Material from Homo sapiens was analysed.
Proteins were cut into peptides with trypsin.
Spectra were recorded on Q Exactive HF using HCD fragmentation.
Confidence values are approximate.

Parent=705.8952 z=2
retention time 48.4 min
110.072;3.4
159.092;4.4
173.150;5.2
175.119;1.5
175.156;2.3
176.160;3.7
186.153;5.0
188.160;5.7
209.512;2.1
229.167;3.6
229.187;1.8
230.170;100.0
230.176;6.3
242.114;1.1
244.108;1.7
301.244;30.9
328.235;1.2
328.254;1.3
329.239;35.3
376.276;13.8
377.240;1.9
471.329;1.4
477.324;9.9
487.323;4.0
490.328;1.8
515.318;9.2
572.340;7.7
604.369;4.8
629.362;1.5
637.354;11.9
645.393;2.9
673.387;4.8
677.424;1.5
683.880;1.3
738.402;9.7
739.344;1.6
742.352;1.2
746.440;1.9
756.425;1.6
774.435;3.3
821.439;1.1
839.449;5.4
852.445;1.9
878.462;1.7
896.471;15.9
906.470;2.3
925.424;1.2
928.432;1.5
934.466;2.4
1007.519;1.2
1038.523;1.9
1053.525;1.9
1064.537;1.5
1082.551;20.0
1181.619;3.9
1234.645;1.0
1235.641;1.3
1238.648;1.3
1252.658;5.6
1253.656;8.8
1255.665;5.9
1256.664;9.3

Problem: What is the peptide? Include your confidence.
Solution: [+229.1629]-VWGTTC[+57.0215]TK[+229.1629]
Probability: 0.99

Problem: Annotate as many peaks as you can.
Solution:
m/z 376.276: y(1)
m/z 477.324: y(2)
m/z 637.354: y(3)
m/z 738.402: y(4)
m/z 839.449: y(5)
m/z 896.471: y(6)
m/z 1082.551: y(7)
m/z 329.239: b(1)
m/z 515.318: b(2)
m/z 572.340: b(3)
m/z 673.387: b(4)
m/z 774.435: b(5)
m/z 934.466: b(6)
m/z 821.439: y(5)-H2O
m/z 878.462: y(6)-H2O
m/z 1064.537: y(7)-H2O
m/z 756.425: b(5)-H2O
m/z 301.244: a(1)
m/z 487.323: a(2)
m/z 645.393: a(4)
m/z 746.440: a(5)
m/z 906.470: a(6)
m/z 244.108: int. WG
m/z 159.092: immonium W
m/z 230.170: intact tag

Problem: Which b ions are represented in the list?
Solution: b1, b2, b3, b4, b5 and b6.

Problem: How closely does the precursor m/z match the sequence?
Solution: Expected m/z 705.8944; deviation +1.1 ppm.

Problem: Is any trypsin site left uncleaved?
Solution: No, none.